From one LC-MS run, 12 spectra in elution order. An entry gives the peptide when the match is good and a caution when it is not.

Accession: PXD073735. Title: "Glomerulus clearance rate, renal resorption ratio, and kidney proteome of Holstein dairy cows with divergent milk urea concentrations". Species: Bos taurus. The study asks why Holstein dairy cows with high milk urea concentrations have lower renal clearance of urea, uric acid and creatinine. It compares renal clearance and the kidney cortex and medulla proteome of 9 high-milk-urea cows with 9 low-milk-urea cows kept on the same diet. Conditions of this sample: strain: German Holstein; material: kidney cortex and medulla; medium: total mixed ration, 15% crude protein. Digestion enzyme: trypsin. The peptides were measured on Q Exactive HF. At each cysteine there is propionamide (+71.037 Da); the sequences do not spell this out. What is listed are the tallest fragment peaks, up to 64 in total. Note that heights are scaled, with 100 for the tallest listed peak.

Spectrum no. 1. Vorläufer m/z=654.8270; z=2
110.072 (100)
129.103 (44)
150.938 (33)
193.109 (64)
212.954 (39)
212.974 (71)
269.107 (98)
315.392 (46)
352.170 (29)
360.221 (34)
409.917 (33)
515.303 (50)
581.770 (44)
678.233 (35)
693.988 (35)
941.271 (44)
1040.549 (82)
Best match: HMGNRPPEGSVK
Probability: 0.60
Peaks accounted for:
110.072: immonium H
129.103: y1-H2O
269.107: b2
581.770: b11^2
1040.549: y10

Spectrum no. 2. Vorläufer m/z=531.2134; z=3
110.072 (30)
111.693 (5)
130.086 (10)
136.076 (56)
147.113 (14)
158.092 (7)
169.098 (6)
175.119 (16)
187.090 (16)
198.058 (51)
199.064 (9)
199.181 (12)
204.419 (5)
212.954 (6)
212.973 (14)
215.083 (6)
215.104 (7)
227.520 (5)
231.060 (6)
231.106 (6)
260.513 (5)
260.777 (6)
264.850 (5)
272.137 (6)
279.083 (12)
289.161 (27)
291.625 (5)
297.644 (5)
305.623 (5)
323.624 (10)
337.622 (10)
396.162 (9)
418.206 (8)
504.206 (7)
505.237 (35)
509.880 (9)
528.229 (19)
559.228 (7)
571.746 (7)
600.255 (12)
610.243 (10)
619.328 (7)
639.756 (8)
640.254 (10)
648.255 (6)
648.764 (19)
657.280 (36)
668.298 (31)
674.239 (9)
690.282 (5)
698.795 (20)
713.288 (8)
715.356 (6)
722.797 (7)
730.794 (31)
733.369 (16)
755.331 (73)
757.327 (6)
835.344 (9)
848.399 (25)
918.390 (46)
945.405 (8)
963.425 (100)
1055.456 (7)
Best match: MM[+15.9949]NGSHYSYSENR
Probability: 0.60
Other possibilities: M[+15.9949]MNGSHYSYSENR, 0.40
These differ only in where the modification sits.
Protein: Parkinson disease protein 7 homolog (PARK7, Q5E946) | Taxon: Bos taurus
Peaks accounted for, assuming the first:
110.072: immonium H
136.076: immonium Y
158.092: y1-NH3
175.119: y1
215.083: b2-CH4SO
272.137: y2-NH3
279.083: b2
289.161: y2
337.622: b6^2
396.162: internal NGSH
418.206: y3
505.237: y4
509.880: prec-CH4SO^3
528.229: y8^2
571.746: y9^2
600.255: y10^2
610.243: b6-CH4SO
648.764: y11-NH3^2
657.280: y11^2
668.298: y5
674.239: b6
698.795: y12-CH4SO^2
730.794: y12^2
755.331: y6
918.390: y7
1055.456: y8

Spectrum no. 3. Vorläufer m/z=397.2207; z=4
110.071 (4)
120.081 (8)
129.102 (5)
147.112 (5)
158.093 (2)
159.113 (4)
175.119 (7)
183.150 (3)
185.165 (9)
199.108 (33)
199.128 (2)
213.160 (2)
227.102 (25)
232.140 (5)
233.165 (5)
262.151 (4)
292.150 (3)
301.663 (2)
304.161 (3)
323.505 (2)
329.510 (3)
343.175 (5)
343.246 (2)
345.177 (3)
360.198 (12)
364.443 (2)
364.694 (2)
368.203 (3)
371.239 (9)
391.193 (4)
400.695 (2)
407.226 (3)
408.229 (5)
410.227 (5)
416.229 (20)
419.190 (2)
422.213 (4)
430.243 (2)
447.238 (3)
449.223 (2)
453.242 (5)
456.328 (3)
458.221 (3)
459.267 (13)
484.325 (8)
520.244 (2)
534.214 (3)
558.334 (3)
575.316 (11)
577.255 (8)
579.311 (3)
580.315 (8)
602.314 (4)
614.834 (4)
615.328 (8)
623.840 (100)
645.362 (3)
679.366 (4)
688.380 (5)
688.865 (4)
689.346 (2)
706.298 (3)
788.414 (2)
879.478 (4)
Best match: LPEPGGRPHSVVQGR
Probability: 0.99
Calculated mass: 1584.8485 Da | Share of listed intensity explained: 61% | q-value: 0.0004 | Protein: MISP family member 3 (MISP3, F1N705) | Taxon: Bos taurus
Peaks accounted for:
110.071: immonium H
158.093: y1-NH3
175.119: y1
183.150: a2
199.108: internal PE-CO
227.102: internal PE
232.140: y2
343.175: y3-NH3
360.198: y3
368.203: internal PGGR
416.229: y12^3
459.267: y4
558.334: y5
575.316: y11^2
602.314: internal PGGRPH
614.834: y12-H2O^2
615.328: y12-NH3^2
623.840: y12^2
645.362: y6
879.478: y8

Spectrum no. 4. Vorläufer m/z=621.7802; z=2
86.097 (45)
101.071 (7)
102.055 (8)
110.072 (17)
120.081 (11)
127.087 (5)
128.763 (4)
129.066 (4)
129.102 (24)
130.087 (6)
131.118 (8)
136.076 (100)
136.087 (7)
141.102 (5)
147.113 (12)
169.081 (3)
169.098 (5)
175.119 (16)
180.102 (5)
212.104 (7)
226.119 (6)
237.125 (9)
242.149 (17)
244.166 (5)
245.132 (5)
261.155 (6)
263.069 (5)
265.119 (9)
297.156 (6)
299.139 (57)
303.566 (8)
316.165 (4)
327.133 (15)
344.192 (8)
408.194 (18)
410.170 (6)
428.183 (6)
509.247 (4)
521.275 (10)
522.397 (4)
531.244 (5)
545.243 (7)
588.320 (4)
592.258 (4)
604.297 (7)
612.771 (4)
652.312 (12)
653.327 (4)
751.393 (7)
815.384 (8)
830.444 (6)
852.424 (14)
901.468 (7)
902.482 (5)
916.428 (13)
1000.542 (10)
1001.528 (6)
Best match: YYTYMIM[+15.9949]NK
Probability: 0.98
Calculated mass: 1241.5461 Da | Share of listed intensity explained: 63% | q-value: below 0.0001 | Protein: Complement C3 (C3, Q2UVX4) | Taxon: Bos taurus
Peaks accounted for:
86.097: immonium L/I
129.102: y1-H2O
130.087: y1-NH3
136.076: immonium Y
147.113: y1
237.125: internal YT-CO
245.132: internal MI
261.155: y2
265.119: internal YT
299.139: a2
327.133: b2
344.192: y3-CH4SO
408.194: y3
410.170: b3-H2O
428.183: b3
521.275: y4
531.244: y8-H2O^2
588.320: y5-CH4SO
612.771: prec-H2O^2
652.312: y5
815.384: y6
852.424: y7-CH4SO
916.428: y7

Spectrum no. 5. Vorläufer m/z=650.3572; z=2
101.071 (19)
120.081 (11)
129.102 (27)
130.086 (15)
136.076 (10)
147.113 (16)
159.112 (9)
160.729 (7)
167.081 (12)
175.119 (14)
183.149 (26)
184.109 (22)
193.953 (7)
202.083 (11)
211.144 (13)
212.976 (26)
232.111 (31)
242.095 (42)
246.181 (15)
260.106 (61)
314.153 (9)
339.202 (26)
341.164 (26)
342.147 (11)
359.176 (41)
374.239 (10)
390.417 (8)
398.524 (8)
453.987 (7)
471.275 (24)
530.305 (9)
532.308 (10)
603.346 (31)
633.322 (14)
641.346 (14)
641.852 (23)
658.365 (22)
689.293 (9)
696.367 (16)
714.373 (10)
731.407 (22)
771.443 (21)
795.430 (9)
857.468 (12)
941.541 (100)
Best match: QMVPLQASAQVK
Probability: 0.99
Calculated mass: 1298.7017 Da | Share of listed intensity explained: 67% | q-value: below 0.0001 | Protein: Solute carrier family 22 member 6 (SLC22A6, Q864Z3) | Taxon: Bos taurus
Peaks accounted for:
101.071: a1
129.102: y1-H2O
130.086: y1-NH3
147.113: y1
183.149: internal PL-CO
211.144: internal PL
232.111: a2
242.095: b2-H2O
246.181: y2
260.106: b2
339.202: internal PLQ
341.164: b3-H2O
342.147: b3-NH3
359.176: b3
374.239: y3
471.275: y9^2
532.308: y5
603.346: y6
641.346: prec-H2O^2
714.373: y7-NH3
731.407: y7
941.541: y9

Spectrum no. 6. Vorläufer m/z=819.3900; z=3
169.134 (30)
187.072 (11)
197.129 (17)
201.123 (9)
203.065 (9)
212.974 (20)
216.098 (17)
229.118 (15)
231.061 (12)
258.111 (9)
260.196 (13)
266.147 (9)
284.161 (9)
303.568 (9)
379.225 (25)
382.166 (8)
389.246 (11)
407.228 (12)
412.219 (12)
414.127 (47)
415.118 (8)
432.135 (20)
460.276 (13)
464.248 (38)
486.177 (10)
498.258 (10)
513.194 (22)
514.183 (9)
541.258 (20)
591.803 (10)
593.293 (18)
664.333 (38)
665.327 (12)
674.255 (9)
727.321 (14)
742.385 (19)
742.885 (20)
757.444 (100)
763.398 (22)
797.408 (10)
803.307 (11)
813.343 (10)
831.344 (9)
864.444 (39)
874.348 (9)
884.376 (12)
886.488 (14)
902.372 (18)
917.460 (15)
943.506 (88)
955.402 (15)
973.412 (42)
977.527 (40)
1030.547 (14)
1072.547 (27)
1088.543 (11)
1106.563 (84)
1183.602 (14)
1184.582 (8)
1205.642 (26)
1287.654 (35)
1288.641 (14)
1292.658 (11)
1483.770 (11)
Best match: VEDTEEGAAAPVSQEGEPSLAEIK
Probability: 0.99
Calculated mass: 2455.1602 Da | Share of listed intensity explained: 42% | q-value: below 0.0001 | Protein: Solute carrier family 12 member 6 (SLC12A6, A0A3Q1LVU6) | Taxon: Bos taurus
Peaks accounted for:
201.123: a2
229.118: b2
260.196: y2
266.147: internal PVS-H2O
284.161: internal PVS
379.225: y7^2
412.219: internal PVSQ
460.276: y4
498.258: internal PSLAE
541.258: internal PVSQE
591.803: y11-H2O^2
742.385: y14^2
742.885: y14^2 iso1
757.444: y7
831.344: b8
886.488: y8
902.372: b9
943.506: y9
955.402: b10-H2O
973.412: b10
1072.547: y10
1287.654: y12
1483.770: y14
Likely interfering peptide: DDNSVELTVAEGPYK/2 at m/z 818.89, with b2 231.061, y3 407.228, b4 432.135, y4 464.248, y5 593.293, y6 664.333, y7 763.398, y8 864.444, y9 977.527, y11 1205.642

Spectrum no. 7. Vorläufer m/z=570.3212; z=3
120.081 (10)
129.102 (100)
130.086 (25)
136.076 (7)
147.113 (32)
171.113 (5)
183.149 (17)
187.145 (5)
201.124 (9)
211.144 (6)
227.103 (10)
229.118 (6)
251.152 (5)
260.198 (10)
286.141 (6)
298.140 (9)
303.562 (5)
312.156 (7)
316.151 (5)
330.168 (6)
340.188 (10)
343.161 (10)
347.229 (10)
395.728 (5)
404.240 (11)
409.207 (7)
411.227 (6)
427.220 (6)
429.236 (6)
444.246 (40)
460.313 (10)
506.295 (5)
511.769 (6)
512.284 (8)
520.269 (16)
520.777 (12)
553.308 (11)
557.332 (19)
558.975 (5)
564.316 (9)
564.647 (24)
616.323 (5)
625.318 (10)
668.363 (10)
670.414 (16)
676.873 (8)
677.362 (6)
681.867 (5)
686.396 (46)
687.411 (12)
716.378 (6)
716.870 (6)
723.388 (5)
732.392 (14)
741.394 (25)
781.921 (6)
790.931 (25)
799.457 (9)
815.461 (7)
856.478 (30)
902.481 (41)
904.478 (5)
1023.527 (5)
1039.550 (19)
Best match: KVESIIHSEPELSLK
Probability: 0.99
Calculated mass: 1707.9407 Da | Share of listed intensity explained: 78% | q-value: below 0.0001 | Protein: Acyl-coenzyme A oxidase (ACOX2, A0AAA9TCA5) | Taxon: Bos taurus
Peaks accounted for:
129.102: y1-H2O
130.086: y1-NH3
147.113: y1
201.124: internal SI
211.144: b2-NH3
227.103: internal EP
229.118: internal VE
251.152: internal IH
260.198: y2
298.140: internal VES-H2O
312.156: internal ESI-H2O
316.151: internal VES
330.168: internal ESI
340.188: b3-NH3
347.229: y3
395.728: b7-NH3^2
404.240: b7^2
427.220: b4-NH3
429.236: internal VESI
444.246: b4
460.313: y4
511.769: y9-NH3^2
512.284: b9^2
520.269: y9^2
557.332: b5
564.316: prec-H2O^3
564.647: prec-NH3^3
616.323: b11-H2O^2
625.318: b11^2
668.363: y12-NH3^2
670.414: b6
676.873: y12^2
681.867: b12^2
686.396: y6
716.378: b13-H2O^2
716.870: b13-NH3^2
732.392: y13-H2O^2
741.394: y13^2
781.921: b14^2
790.931: y14^2
815.461: y7
902.481: y8
1039.550: y9

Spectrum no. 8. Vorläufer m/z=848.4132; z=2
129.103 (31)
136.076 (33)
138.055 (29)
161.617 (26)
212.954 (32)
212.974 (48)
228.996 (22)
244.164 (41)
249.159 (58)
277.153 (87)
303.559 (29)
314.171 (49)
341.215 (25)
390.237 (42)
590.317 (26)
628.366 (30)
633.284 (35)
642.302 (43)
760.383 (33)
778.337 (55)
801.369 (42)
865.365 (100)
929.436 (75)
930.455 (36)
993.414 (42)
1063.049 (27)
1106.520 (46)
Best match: LYLAELQSPEEM[+15.9949]TR
Probability: 0.90
Calculated mass: 1694.8185 Da | Share of listed intensity explained: 51% | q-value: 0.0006 | Protein: Tubulin-specific chaperone D (TBCD, Q28205) | Taxon: Bos taurus
Peaks accounted for:
136.076: immonium Y
249.159: a2
277.153: b2
314.171: internal LAE
390.237: b3
590.317: b5
778.337: y6
801.369: y7-CH4SO
865.365: y7
993.414: y8
1106.520: y9

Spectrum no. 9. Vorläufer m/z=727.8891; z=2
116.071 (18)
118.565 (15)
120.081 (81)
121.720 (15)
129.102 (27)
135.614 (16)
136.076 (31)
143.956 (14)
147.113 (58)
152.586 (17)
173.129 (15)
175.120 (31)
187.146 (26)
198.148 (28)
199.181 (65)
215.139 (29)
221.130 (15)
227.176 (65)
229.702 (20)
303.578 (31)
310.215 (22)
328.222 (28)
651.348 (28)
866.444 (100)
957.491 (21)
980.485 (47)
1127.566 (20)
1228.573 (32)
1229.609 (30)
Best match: LLTFNPTYCALK
Probability: 0.90
Calculated mass: 1453.7639 Da | Share of listed intensity explained: 63% | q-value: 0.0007 | Protein: Ubiquitin conjugation factor E4 A (UBE4A, A5PKG6) | Taxon: Bos taurus
Peaks accounted for:
120.081: immonium F
129.102: y1-H2O
136.076: immonium Y
147.113: y1
187.146: internal LT-CO
199.181: a2
215.139: internal LT
227.176: b2
310.215: b3-H2O
328.222: b3
866.444: y7
980.485: y8
1127.566: y9

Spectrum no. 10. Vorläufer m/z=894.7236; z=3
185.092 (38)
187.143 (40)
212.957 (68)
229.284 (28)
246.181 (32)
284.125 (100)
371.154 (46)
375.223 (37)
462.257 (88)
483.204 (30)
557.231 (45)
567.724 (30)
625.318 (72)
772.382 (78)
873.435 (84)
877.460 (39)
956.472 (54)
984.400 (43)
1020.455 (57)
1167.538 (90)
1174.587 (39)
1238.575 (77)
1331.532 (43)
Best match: [+42.0106]-AAPGESGASGGGGSTEEAFM[+15.9949]TFYSEVK
Probability: 0.90
Calculated mass: 2681.1439 Da | Share of listed intensity explained: 63% | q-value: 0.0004 | Protein: DnaJ homolog subfamily C member 8 (DNAJC8, A0AAA9TUD1) | Taxon: Bos taurus
Peaks accounted for:
185.092: b2
246.181: y2
284.125: internal PGE
371.154: internal PGES
375.223: y3
462.257: y4
625.318: y5
772.382: y6
873.435: y7
956.472: y8-CH4SO
1167.538: y9
1238.575: y10

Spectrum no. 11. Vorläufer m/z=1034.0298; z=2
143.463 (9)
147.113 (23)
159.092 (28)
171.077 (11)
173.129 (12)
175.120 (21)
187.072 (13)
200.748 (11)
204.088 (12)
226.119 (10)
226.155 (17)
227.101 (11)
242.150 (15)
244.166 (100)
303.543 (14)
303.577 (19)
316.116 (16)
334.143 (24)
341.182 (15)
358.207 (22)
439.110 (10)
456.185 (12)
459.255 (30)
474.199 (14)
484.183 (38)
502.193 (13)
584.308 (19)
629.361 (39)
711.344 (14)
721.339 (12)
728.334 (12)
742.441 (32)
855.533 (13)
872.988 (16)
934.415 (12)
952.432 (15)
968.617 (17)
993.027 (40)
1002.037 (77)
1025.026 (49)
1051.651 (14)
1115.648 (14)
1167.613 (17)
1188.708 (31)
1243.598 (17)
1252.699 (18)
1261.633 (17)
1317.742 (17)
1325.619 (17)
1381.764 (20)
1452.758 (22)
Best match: EEGWLAEHM[+15.9949]LILGITNPK
Probability: 0.99
Calculated mass: 2066.0507 Da | Share of listed intensity explained: 64% | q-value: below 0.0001 | Protein: Phosphoenolpyruvate carboxykinase, cytosolic [GTP] (PCK1, Q8HYZ4) | Taxon: Bos taurus
Peaks accounted for:
147.113: y1
159.092: immonium W
187.072: internal EG
226.155: y2-H2O
244.166: y2
316.116: b3
341.182: y3-NH3
358.207: y3
459.255: y4
474.199: a4
484.183: b4-H2O
502.193: b4
629.361: y6
742.441: y7
855.533: y8
934.415: b8-H2O
952.432: b8
968.617: y9
1002.037: prec-CH4SO^2
1025.026: prec-H2O^2
1051.651: y10-CH4SO
1115.648: y10
1188.708: y11-CH4SO
1252.699: y11
1325.619: b11
1381.764: y12

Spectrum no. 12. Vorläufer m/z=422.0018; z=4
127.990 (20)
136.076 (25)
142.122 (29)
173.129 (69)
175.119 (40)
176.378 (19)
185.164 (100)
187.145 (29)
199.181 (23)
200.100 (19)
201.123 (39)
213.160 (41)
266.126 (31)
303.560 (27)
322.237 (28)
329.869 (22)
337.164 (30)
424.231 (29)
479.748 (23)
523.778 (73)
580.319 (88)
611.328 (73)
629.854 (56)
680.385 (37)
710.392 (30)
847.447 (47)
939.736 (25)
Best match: VLLTVLAQHVHEVAR
Probability: 0.99
Calculated mass: 1683.9784 Da | Share of listed intensity explained: 75% | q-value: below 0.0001 | Protein: Na(+)/H(+) exchange regulatory cofactor NHE-RF4 (NHERF4, F6PWA6) | Taxon: Bos taurus
Peaks accounted for:
173.129: internal TV-CO
175.119: y1
185.164: a2
201.123: internal TV
213.160: b2
266.126: internal QH
337.164: internal AQH
424.231: y7^2
479.748: y8-NH3^2
523.778: y9^2
580.319: y10^2
611.328: y5
629.854: y11^2
680.385: y12^2
710.392: y6
847.447: y7